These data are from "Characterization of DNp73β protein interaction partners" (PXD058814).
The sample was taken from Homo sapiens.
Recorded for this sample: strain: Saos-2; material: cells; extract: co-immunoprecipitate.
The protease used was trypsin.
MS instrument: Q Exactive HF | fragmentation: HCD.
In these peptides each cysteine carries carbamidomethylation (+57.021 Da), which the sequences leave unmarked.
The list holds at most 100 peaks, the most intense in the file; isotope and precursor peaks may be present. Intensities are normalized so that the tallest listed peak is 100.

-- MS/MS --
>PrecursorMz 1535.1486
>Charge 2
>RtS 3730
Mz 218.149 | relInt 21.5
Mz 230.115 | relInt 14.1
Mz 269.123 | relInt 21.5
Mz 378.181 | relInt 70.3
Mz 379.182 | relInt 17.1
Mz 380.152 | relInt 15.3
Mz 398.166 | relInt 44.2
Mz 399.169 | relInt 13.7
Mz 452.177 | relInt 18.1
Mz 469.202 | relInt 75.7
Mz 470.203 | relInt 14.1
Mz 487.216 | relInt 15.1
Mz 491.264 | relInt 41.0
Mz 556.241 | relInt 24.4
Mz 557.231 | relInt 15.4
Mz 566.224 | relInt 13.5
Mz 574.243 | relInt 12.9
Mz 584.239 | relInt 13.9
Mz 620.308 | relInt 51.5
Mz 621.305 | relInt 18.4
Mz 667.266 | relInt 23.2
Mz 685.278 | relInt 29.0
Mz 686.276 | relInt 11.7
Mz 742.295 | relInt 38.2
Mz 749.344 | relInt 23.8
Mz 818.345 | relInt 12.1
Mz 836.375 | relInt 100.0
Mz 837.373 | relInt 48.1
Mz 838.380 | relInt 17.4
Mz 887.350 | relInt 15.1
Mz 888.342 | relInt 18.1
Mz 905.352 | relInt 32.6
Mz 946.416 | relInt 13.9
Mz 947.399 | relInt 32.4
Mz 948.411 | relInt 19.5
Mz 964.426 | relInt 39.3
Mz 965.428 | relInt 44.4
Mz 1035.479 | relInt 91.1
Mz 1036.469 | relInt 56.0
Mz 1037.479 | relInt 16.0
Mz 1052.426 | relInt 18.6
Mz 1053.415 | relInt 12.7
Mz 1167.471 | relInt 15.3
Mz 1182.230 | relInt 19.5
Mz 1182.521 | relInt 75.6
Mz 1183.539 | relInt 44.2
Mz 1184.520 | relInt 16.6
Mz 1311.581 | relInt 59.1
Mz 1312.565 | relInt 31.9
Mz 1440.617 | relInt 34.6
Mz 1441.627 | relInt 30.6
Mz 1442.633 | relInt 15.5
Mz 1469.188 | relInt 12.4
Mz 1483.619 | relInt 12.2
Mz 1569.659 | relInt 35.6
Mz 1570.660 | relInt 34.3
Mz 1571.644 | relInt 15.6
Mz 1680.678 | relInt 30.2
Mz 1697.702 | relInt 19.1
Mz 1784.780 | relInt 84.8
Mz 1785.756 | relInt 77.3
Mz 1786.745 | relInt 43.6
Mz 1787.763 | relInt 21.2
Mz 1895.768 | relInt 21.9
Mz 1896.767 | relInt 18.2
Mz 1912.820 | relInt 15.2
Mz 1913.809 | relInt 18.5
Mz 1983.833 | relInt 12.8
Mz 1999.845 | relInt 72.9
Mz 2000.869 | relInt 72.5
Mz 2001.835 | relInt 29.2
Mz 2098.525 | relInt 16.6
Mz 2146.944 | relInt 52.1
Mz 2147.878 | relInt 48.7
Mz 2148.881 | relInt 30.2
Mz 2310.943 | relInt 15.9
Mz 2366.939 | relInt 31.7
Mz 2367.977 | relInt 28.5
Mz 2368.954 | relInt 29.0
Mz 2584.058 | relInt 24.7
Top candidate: EGTQASEGYFSQSQEEEFAQSEELCAK
How sure: very strong
Modifications: only the fixed ones | Chemical formula: C128H189N33O53S | Matched intensity: 64% | Cleavages seen: 19 of 26 | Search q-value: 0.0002 | Taxon: Homo sapiens | Order not shown by the fragments: E1-A5, E7-Y9, A26-K27
Peak labels: 218.149 y2 | 378.181 y3 | 379.182 y3 isotope | 398.166 b4-18 | 399.169 b4-18 isotope | 469.202 b5-18 | 470.203 b5-18 isotope | 487.216 b5 | 491.264 y4 | 556.241 b6-18 | 557.231 b6-17 | 574.243 b6 | 620.308 y5 | 685.278 b7-18 | 686.276 b7-18 isotope | 742.295 b8-18 | 749.344 y6 | 836.375 y7 | 837.373 y7 isotope | 838.380 y7 2nd isotope | 905.352 b9-18 | 946.416 y8-18 | 947.399 y8-17 | 964.426 y8 | 965.428 y8 isotope | 1035.479 y9 | 1052.426 b10-18 | 1053.415 b10-17 | 1182.521 y10 | 1311.581 y11 | 1440.617 y12 | 1441.627 y12 isotope | 1442.633 y12 2nd isotope | 1483.619 b14-17 | 1569.659 y13 | 1570.660 y13 isotope | 1680.678 y14-17 | 1697.702 y14 | 1784.780 y15 | 1895.768 y16-17 | 1896.767 y16-17 isotope | 1912.820 y16 | 1913.809 y16 isotope | 1999.845 y17 | 2146.944 y18